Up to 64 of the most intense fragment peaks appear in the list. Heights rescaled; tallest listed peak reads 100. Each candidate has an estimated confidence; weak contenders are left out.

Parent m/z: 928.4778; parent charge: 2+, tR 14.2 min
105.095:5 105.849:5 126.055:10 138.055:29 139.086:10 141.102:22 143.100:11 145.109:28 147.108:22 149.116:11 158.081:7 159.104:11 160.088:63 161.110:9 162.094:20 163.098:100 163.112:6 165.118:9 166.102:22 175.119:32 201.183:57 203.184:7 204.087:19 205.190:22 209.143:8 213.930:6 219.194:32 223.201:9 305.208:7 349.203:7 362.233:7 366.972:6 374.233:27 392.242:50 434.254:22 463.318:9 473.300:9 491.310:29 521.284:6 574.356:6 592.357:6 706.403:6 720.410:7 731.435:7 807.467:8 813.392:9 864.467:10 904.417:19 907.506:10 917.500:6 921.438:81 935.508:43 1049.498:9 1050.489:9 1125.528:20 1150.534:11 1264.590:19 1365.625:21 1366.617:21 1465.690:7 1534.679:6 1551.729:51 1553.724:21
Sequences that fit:
1. (+304.21)-SVTNTGAPPTSSYNR: 99%
Formula: C71[13C]7H126N23[15N]O28
Monoisotopic mass: 1854.9379 Da
Precursor neutral mass: 1854.941 Da
Residues the ladder does not order: P8-N14
Ion assignments:
175.119 y1
392.242 b1
463.318 a2
473.300 b2-18
491.310 b2
574.356 b3-18
592.357 b3
706.403 b4
864.467 b6
904.417 y8-17
907.506 a7
917.500 b7-18
921.438 y8
935.508 b7
1049.498 y10
1150.534 y11
1264.590 y12
1365.625 y13
1366.617 y13 isotope

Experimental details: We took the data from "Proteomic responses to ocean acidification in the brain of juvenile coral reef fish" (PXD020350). The sample was taken from Acanthochromis polyacanthus. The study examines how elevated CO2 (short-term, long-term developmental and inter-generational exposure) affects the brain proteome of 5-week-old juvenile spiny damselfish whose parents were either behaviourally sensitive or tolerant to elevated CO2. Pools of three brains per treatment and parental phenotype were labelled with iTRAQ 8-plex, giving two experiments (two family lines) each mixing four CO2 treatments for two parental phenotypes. Sample conditions: material: whole brain; time: juvenile, 5 weeks old; extract: protein, tryptic peptides, SCX fractionated; mixed channels: control and elevated CO2 (short-term, long-term, inter-generational) for sensitive and tolerant parental phenotypes. Digestion protease: trypsin. The measurements were made on Q Exactive HF.